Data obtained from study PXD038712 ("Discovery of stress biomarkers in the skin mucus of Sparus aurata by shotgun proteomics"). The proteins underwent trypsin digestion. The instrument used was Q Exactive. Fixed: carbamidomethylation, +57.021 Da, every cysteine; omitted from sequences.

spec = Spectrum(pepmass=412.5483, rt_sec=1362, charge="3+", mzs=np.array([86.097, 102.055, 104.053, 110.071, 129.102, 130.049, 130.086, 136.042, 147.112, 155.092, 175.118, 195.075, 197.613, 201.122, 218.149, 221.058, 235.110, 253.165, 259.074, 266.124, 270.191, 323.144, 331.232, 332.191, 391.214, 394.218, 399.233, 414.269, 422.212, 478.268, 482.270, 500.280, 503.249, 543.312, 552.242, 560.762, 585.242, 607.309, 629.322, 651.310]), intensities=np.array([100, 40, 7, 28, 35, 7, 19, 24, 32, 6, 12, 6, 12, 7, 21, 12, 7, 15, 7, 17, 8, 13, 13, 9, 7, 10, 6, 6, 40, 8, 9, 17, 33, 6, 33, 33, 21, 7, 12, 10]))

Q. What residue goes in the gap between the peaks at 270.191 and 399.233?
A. Observed difference: 129.042. Matching residue: glutamate (E). Residue mass: 129.043.

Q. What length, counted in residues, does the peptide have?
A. 10 residues in total.

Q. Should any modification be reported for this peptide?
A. Yes, it bears oxidation on M7.

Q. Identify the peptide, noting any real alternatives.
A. LRETEEM[Oxidation]LAK [secure]

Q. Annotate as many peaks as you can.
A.
147.112	y1
218.149	y2
331.232	y3
478.268	y4
607.309	y5
270.191	b2
399.233	b3
500.280	b4
629.322	b5
129.102	y1-H2O
130.086	y1-NH3
201.122	y2-NH3
414.269	y4-CH4SO
543.312	y5-CH4SO
253.165	b2-NH3
482.270	b4-H2O
391.214	precursor-CH4SO+++
86.097	immonium L/I
102.055	immonium E
104.053	immonium M

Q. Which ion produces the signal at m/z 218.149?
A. At m/z 218.149 the ion is y2, which denotes the last 2 residues (AK), charge 1+.

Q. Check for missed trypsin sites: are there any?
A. The sequence shows 1: after R2.